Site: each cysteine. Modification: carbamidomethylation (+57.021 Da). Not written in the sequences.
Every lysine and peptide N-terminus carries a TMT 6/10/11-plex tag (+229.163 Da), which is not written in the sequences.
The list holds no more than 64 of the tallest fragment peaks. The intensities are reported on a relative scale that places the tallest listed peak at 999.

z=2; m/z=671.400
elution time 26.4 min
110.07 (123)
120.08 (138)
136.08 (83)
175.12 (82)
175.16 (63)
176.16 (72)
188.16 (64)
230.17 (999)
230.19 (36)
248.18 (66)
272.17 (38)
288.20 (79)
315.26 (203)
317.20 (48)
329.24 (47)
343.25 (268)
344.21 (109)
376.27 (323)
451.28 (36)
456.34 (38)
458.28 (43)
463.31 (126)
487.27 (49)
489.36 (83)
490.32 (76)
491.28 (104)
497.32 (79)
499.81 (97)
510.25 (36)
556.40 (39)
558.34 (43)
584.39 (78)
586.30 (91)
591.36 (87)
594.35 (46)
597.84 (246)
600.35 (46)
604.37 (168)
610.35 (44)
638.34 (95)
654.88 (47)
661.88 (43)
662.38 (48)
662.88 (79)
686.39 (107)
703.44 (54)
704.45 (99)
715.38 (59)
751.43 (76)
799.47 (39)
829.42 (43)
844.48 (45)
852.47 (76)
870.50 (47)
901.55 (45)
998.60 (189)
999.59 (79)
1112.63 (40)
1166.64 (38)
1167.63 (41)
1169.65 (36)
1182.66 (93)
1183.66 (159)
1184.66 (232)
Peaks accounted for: 120.08 (immonium F), 230.17 (whole tag), 344.21 (b1), 376.27 (y1), 490.32 (y2), 491.28 (b2), 591.36 (y3), 610.35 (a3), 638.34 (b3), 662.38 (parent-H2O 2+), 662.88 (parent-NH3 2+), 704.45 (y4), 751.43 (b4), 852.47 (b5), 998.60 (y6)
Best hit: NFFLTNK (secure, 98%)
PTMs: only the fixed ones; Share of listed intensity explained: 40%; Bonds covered: 6 of 6; Source protein: Calpain-2 catalytic subunit (CAPN2, Q92178); Protein positions: 451-457; Species: Gallus gallus
Apparently also in the isolation window: EQLDNQLDAYMSK, charge 3, m/z 671.68; its peaks: 463.31 (y2), 487.27 (b2), 594.35 (y3), 600.35 (b3), 715.38 (b4), 829.42 (b5)

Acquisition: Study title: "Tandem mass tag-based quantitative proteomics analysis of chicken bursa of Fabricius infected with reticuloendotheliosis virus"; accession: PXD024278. Origin (species): Gallus gallus. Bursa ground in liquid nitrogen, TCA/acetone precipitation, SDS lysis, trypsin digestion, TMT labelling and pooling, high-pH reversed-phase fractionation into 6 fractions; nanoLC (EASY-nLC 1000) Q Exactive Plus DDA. Proteolysis was carried out with trypsin. Mass spectrometer Q Exactive Plus, fragmentation HCD.